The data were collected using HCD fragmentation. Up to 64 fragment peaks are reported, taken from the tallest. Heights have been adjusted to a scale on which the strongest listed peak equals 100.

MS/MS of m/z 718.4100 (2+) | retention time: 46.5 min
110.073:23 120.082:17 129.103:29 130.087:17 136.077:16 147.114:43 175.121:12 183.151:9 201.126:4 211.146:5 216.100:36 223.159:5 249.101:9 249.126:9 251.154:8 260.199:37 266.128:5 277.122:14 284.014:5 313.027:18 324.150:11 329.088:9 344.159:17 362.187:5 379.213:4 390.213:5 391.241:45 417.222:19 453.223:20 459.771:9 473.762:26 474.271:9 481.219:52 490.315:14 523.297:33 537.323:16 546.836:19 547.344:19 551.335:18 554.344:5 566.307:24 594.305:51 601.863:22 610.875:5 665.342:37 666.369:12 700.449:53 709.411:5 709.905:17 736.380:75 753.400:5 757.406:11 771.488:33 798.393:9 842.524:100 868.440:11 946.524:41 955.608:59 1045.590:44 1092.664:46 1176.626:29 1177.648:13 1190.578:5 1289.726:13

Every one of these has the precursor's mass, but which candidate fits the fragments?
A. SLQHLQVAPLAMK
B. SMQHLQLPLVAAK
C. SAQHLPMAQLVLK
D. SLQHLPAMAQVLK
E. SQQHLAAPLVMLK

The peptide is SQQHLAAPLVMLK (E). Matches (b and y ions) = 3 for A, 2 for B, 4 for C, 5 for D and 23 for E.

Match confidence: very likely
Annotation: [(842.52, "y8"), (736.38, "b7"), (955.61, "y9"), (700.45, "y6"), (481.22, "b4"), (594.31, "b5"), (1092.66, "y10"), (391.24, "y3"), (1045.59, "b10"), (147.11, "y1"), (946.52, "b9"), (665.34, "b6"), (260.20, "y2"), (216.10, "b2"), (771.49, "y7"), (523.30, "b10++"), (129.10, "y1-H2O"), (1176.63, "b11"), (473.76, "b9++"), (566.31, "a5"), (110.07, "immonium H"), (453.22, "a4"), (546.84, "y10++"), (417.22, "b8++"), (344.16, "b3"), (130.09, "y1-NH3"), (709.91, "precursor-NH3++"), (490.32, "y4"), (1289.73, "b12"), (183.15, "int. PL-CO"), (251.15, "int. HL"), (211.15, "int. PL"), (709.41, "precursor-H2O++"), (266.13, "int. QH"), (223.16, "int. HL-CO"), (554.34, "int. PLVML"), (379.21, "int. QHL")]